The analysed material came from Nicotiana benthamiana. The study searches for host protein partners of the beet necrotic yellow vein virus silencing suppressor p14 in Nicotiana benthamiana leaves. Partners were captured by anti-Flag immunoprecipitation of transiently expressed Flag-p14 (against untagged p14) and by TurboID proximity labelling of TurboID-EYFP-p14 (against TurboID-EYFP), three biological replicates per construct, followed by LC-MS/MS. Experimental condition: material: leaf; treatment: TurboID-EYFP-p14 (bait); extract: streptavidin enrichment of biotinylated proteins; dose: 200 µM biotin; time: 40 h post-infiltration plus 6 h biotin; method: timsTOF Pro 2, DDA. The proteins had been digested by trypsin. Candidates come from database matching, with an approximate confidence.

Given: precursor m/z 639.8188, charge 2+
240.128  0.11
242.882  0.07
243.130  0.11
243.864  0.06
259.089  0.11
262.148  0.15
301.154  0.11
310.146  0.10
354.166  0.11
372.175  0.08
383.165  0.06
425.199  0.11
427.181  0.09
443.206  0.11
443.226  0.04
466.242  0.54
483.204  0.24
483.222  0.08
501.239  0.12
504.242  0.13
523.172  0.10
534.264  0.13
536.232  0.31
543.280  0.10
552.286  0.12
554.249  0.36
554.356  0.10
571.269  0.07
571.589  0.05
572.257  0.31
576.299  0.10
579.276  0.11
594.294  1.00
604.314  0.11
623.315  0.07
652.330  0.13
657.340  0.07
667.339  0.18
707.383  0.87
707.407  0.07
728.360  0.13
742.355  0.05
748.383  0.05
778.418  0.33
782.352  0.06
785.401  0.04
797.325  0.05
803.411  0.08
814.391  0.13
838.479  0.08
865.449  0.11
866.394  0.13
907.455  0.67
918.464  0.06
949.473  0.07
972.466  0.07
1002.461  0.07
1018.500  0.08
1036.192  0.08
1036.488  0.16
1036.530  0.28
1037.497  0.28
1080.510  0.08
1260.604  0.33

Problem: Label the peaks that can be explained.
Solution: 243.130 b2, 259.089 internal EE, 262.148 y2, 354.166 b3-H2O, 372.175 b3, 466.242 y4, 483.204 b4-H2O, 554.249 b5-H2O, 572.257 b5, 576.299 y5-H2O, 594.294 y5, 667.339 b6-H2O, 707.383 y6, 778.418 y7, 907.455 y8, 1018.500 y9-H2O, 1036.488 y9

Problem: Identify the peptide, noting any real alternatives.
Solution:
1) EIEEAIQGFSR | confident

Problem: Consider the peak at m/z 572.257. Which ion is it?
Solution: The m/z 572.257 peak is b5, meaning the first 5 residues (EIEEA), charge 1+.

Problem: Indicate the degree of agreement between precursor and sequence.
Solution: Compared with the calculated m/z (639.8199), the error amounts to -1.7 ppm.